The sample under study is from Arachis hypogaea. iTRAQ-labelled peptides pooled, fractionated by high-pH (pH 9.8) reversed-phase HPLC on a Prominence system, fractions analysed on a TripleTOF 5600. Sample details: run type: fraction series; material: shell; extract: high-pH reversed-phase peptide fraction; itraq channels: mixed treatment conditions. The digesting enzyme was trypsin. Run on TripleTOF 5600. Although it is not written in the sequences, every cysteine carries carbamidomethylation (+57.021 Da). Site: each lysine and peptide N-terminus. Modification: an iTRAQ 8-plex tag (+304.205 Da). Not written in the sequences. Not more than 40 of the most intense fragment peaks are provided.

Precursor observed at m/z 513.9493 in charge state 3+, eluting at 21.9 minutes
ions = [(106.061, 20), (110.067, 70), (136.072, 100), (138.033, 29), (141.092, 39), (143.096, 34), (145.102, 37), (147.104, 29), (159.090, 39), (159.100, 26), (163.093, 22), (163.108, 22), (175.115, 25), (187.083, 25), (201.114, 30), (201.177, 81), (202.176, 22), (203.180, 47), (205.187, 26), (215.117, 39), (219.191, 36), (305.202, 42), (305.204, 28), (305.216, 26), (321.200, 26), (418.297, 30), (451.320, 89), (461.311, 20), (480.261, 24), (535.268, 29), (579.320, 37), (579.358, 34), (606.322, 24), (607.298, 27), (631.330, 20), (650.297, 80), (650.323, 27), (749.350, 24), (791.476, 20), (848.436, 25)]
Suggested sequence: DDDVVIVAAYR
Match probability: 99%
Not ruled out: n/a
Chemical formula: C61[13C]7H110N17[15N]O22; Precursor error: +0.9 ppm; Matched intensity: 18%; Bonds covered: 6 of 10; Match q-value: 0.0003; Order not fixed by the main ion series: D1-D2, A8-R11
Peak identities:
mz,ion
305.216,tag ion
480.261,y4
535.268,b2
579.320,y5
650.297,b3
749.350,b4
791.476,y7
848.436,b5